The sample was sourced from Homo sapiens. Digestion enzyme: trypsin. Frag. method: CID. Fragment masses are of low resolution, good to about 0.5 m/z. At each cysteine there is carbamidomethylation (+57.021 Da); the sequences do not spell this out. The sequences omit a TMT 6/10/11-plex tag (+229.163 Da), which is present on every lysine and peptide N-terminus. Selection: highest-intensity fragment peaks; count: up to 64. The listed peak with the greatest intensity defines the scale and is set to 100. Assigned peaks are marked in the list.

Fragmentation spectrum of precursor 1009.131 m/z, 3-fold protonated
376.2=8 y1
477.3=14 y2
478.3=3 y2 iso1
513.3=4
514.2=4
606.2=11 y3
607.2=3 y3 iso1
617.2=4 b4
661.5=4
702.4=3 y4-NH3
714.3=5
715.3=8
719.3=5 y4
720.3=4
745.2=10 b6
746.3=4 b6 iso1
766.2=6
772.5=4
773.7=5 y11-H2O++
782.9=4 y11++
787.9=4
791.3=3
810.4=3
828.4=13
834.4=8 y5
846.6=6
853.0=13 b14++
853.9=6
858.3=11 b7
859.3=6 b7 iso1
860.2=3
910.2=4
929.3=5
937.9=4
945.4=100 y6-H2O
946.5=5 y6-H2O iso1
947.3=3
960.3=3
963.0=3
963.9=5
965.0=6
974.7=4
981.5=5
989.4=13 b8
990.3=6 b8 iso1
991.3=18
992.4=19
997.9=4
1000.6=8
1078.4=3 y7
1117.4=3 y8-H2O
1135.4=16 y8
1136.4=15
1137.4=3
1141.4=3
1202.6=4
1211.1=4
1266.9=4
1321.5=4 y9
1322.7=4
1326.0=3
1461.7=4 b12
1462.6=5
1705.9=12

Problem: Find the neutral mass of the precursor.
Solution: 3024.371 Da, the result of (m/z minus 1.00728) times 3.

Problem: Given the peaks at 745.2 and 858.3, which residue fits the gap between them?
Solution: Gap of 113.1 observed, consistent with residue mass 113.1 for leucine or isoleucine (L/I).

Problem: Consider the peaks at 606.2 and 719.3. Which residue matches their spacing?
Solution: Observed 113.1, residue mass 113.1, matched to leucine or isoleucine (L/I).

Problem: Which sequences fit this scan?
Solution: NASDGALMDDNQNEWGDEDLETK [99%]

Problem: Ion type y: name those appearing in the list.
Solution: y1, y2, y3, y4, y5, y7, y8, y9 and y11.

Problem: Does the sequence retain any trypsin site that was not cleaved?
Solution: No, none.

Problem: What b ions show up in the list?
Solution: b4, b6, b7, b8, b12 and b14.